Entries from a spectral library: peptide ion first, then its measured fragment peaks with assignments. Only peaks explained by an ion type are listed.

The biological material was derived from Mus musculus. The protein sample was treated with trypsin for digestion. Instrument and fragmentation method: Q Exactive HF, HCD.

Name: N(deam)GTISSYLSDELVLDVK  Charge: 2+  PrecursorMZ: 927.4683
129.102 [0.14] y1-H2O
136.075 [0.19] immonium Y
147.112 [0.24] y1
173.055 [0.10] b2
187.143 [0.17] int(TI-CO)
201.123 [0.12] int(IS)
215.138 [0.09] int(TI)
246.108 [0.19] a3
246.180 [0.41] y2
256.092 [1.00] b3-H2O
274.103 [0.87] b3
358.158 [0.09] int(DEL)
359.193 [0.21] a4
361.208 [0.31] y3
369.176 [0.30] b4-H2O
387.187 [0.11] b4
445.191 [0.20] int(LSDE)
456.209 [0.17] b5-H2O
457.187 [0.23] b5-NH3
474.218 [0.09] b5
474.290 [0.48] y4
573.358 [0.27] y5
686.449 [0.13] y6
815.489 [0.14] y7
930.510 [0.12] y8
1017.541 [0.56] y9
1130.626 [0.43] y10
1293.683 [0.29] y11
1380.718 [0.36] y12
1467.754 [0.72] y13
Chance of being right: 0.95